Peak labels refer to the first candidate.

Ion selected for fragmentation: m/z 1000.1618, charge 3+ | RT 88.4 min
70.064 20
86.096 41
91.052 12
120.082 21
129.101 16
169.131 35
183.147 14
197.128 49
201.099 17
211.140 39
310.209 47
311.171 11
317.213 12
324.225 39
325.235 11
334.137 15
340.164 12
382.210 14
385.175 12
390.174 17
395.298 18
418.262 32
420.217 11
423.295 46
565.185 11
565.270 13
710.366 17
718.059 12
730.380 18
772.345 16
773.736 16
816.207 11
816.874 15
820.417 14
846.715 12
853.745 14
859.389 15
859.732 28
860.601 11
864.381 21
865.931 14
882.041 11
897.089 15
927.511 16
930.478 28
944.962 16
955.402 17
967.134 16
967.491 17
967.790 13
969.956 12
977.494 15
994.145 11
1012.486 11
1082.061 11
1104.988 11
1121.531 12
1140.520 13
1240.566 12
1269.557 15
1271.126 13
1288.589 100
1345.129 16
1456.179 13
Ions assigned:
Imm-P	70.06
Imm-L/I	86.10
y1-H2O	129.10
a2	169.13
b2	197.13
b3	310.21
y3	317.21
int. PIL	324.23
a4	395.30
y4	418.26
b4	423.30
y6	710.37
y26+++	897.09
y28+++	967.13
p-H2O+++	994.15
y21++	1104.99
y11-H2O	1121.53
y25++	1288.59
y26++	1345.13
Peptide: VPILPGNVYAINDALSAEGAADDYETGLK with a sodium ion in place of a proton (+21.982 Da); the site is not settled 40%
Measured neutral mass: 2997.464 Da

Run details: Taxon: Morus alba. Morus alba cell suspension cultures were elicited with methyl-beta-cyclodextrin plus methyl jasmonate to study stilbene biosynthesis. Elicited and control cultures were sampled over a time course, and label-free proteomics was run at 24, 48 and 72 hours alongside RNA-seq used to reannotate the genome. Sample conditions: material: suspension culture cells; extract: total protein, phenol extraction, tryptic digest. Digestion: trypsin. The instrument in this experiment was 6550 iFunnel Q-TOF LC/MS; ions were fragmented by CID.